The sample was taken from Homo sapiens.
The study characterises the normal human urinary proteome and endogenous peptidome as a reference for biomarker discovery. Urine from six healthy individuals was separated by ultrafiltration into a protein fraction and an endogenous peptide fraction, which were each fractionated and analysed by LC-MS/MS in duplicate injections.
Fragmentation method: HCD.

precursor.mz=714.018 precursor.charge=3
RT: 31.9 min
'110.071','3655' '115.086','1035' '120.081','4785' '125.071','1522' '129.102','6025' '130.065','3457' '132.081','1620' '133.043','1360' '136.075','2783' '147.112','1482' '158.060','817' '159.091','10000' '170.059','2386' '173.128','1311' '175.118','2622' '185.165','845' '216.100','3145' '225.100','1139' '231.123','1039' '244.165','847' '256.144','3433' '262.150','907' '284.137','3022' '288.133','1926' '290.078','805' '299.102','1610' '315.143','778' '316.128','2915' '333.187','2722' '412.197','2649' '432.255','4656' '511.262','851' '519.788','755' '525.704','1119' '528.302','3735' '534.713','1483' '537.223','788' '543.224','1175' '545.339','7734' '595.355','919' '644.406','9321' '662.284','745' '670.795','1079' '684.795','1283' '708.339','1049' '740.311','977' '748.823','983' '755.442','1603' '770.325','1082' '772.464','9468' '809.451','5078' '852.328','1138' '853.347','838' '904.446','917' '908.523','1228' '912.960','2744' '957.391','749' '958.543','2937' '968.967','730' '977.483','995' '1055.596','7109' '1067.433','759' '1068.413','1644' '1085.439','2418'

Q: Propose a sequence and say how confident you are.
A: WEC[Carbamidomethyl]EKHSQPWQVLVASR
Probability correct: 99%

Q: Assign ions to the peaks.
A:
immonium H: 110.071
immonium C(cam): 133.043
immonium W: 159.091
y1: 175.118
internal PW-CO: 256.144
y2: 262.150
internal PW: 284.137
a2: 288.133
internal EC[Carbamidomethyl]: 290.078
internal WQ: 315.143
b2: 316.128
y3: 333.187
internal QPW: 412.197
y4: 432.255
internal PWQV: 511.262
y9-NH3^2+: 519.788
y9^2+: 528.302
b8-NH3^2+: 534.713
b8^2+: 543.224
y5: 545.339
y6: 644.406
b10^2+: 684.795
prec-NH3^3+: 708.339
b11-NH3^2+: 740.311
b11^2+: 748.823
y7-NH3: 755.442
y7: 772.464
y15^2+: 912.960
b7: 957.391
y8: 958.543
y16-NH3^2+: 968.967
y16^2+: 977.483
y9: 1055.596
b8-H2O: 1067.433
b8-NH3: 1068.413
b8: 1085.439

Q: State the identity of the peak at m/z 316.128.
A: The peak at m/z 316.128 comes from b2, that is, the first 2 residues (WE), charge 1+.